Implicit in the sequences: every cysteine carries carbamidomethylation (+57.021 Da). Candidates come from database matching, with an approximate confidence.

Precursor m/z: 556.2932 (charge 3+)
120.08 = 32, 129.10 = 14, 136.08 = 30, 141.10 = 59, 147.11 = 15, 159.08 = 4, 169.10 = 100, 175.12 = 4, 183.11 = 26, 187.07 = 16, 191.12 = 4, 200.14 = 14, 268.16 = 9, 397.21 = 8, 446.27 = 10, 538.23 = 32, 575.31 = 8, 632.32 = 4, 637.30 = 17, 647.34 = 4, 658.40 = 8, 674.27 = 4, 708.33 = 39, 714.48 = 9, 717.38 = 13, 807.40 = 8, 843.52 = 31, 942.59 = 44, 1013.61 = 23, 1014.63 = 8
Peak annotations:
147.11 y(1)+
538.23 y(5)+
637.30 y(6)+
708.33 y(7)+
807.40 y(8)+
658.40 b(7)+
129.10 y(1)-H2O+
191.12 a(2)+
120.08 imm F
Potential peptides:
* FAALALAMAVAVGCSSK (fairly confident)
Mods: only the fixed ones
Chemical formula: C73H123N19O21S2
Theoretical neutral mass: 1665.8582 Da
Precursor error: -0.3 ppm
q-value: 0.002
Species: Pseudomonas putida
Order not fixed by the main ion series: F1-A7, M8-A9, G13-S16

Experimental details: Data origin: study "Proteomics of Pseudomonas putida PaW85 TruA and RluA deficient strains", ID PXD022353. Species: Pseudomonas putida KT2440. Recorded for this sample: strain: PaW85 (KT2440 isogenic); material: whole cells; genotype: rluA deletion; medium: M9 glucose + casamino acids; time: mid-log phase. Protease for the digest: trypsin. Measurements were performed with LTQ Orbitrap XL as the instrument.